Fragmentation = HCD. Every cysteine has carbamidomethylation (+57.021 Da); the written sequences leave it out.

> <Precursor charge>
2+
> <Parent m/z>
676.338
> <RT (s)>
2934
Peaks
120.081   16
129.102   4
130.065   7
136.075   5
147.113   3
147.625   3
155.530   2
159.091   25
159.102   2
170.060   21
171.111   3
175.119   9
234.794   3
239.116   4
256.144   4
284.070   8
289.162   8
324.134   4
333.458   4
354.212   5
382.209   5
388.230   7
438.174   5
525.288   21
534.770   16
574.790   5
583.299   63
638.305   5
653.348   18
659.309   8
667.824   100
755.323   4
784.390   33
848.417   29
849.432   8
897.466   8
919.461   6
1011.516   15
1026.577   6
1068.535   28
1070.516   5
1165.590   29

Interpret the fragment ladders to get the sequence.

For the precursor at m/z 676.338 in charge state 2+, the neutral mass is 1350.661 Da.

The y ions, taken from the C-terminus, build up from water plus a proton (19.018):
y1 175.119: +156.101 = R
y2 289.162: +114.043 = N
y3 388.230: +99.068 = V
y4 525.288: +137.058 = H
y5 653.348: +128.060 = Q
y6 784.390: +131.042 = M
y7 897.466: +113.076 = L/I
y8 1011.516: +114.050 = N
y9 1068.535: +57.019 = G
y10 1165.590: +97.055 = P
Remainder from the last y ion to MH+: 186.08 = W

The spectrum is assigned to WPGNIMQHVNR, calculated mass 1350.662 Da. The masses do not tell L from I, so that choice is not read from the ladders.

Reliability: firm, 99%
Ions assigned: y(1) at 175.119; y(2) at 289.162; y(3) at 388.230; y(4) at 525.288; y(5) at 653.348; y(6) at 784.390; y(7) at 897.466; y(8) at 1011.516; y(9) at 1068.535; y(9) 2+ at 534.770; y(10) at 1165.590; y(10) 2+ at 583.299; y(10)-NH3 2+ at 574.790; b(4)-NH3 at 438.174; a(2) at 256.144; precursor-NH3 2+ at 667.824; PGNI internal at 382.209; imm(W) at 159.091